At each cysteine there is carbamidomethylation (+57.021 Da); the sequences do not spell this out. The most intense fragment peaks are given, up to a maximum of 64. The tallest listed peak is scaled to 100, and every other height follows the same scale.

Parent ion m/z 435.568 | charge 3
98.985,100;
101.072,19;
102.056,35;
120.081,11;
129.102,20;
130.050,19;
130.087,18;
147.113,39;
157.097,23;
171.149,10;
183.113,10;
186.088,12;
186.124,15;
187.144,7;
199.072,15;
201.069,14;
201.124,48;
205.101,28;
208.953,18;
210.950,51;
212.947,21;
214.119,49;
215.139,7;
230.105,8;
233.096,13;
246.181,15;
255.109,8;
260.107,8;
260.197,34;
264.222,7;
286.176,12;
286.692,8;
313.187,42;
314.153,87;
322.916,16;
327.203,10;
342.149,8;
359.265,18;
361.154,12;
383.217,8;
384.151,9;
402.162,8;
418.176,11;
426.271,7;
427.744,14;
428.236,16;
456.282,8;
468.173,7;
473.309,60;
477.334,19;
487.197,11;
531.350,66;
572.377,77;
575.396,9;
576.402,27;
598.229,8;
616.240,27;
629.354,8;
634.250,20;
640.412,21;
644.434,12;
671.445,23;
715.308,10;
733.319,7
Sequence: TMQGSEVVNVLK, 99%
Modified residues: none; Explained intensity: 41%; Bond coverage: 9 of 11; Protein: Programmed cell death 6-interacting protein (PDCD6IP, Q8WUM4); Protein positions: 542-553; Organism: Homo sapiens
Peak identities:
  572.377 y_5
  473.309 y_4
  313.187 internal VVN
  147.113 y_1
  102.056 imm E
  260.197 y_2
  205.101 a_2
  616.240 b_6-H2O
  671.445 y_6
  129.102 y_1-H2O
  634.250 b_6
  101.072 imm Q
  130.087 y_1-NH3
  359.265 y_3
  233.096 b_2
  361.154 b_3
  418.176 b_4
  487.197 b_5-H2O
  327.203 internal NVL
  715.308 b_7-H2O
  286.692 y_5^2
  402.162 internal QGSE
  456.282 y_4-NH3
  733.319 b_7
  426.271 internal VNVL

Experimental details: Sample species: Homo sapiens. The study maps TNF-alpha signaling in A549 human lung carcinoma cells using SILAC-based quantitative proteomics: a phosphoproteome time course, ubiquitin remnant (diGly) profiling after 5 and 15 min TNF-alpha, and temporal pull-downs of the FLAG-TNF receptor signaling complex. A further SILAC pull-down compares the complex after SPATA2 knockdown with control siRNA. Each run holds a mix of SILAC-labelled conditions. Sample conditions: strain: A549; material: cells; treatment: TNF-alpha; extract: diGly ubiquitin remnant enrichment, SCX fractionation; method: SILAC labelling; fraction: 1. enzyme=trypsin. Fragmentation technique: HCD.